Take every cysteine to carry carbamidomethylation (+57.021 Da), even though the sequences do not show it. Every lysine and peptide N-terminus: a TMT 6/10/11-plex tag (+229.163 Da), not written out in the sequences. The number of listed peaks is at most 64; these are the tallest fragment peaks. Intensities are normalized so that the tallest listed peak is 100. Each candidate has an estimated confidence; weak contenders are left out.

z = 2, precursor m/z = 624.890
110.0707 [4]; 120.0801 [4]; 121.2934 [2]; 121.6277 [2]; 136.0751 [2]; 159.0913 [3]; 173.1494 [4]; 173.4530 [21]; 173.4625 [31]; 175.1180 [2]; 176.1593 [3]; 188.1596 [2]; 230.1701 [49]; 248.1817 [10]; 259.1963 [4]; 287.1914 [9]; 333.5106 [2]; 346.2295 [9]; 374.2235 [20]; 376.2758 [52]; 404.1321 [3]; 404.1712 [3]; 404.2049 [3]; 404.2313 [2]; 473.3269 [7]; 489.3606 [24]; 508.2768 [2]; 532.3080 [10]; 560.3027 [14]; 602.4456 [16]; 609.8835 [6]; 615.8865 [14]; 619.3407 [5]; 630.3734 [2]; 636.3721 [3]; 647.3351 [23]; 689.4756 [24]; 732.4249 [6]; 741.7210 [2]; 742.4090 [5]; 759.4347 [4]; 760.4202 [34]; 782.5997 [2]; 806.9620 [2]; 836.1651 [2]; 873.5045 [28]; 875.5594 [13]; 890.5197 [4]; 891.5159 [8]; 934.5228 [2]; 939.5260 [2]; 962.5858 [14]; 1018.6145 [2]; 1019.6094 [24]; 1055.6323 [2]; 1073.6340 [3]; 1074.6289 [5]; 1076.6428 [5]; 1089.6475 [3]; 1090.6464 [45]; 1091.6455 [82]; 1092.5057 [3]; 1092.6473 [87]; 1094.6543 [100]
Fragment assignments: {"159.0913": "Imm-W", "230.1701": "cleaved tag", "259.1963": "a1", "287.1914": "b1", "346.2295": "a2", "374.2235": "b2", "376.2758": "y1", "489.3606": "y2", "532.3080": "a3", "560.3027": "b3", "602.4456": "y3", "615.8865": "precursor-H2O++", "619.3407": "a4", "647.3351": "b4", "689.4756": "y4", "732.4249": "a5", "742.4090": "b5-H2O", "760.4202": "b5", "873.5045": "b6", "875.5594": "y5", "962.5858": "y6"}
Top candidate: GSWSLLK, 99%
Mods: only the fixed ones; Elemental formula: C53[13C]8H99N11[15N]2O14; Calculated mass: 1247.7644 Da; Explained intensity: 42%; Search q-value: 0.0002; Precursor neutral mass: 1247.765 Da; Order not shown by the fragments: none

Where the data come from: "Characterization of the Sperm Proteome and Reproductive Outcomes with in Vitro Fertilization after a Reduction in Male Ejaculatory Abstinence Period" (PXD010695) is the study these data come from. Source organism: Homo sapiens. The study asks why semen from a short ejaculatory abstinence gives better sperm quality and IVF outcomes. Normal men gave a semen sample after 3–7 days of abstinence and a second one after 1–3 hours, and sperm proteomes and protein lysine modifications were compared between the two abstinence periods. Experimental condition: material: sperm from semen; clinical group: normal. The digesting enzyme was trypsin. The fragmentation method was HCD, and the measurements were made on Orbitrap Fusion.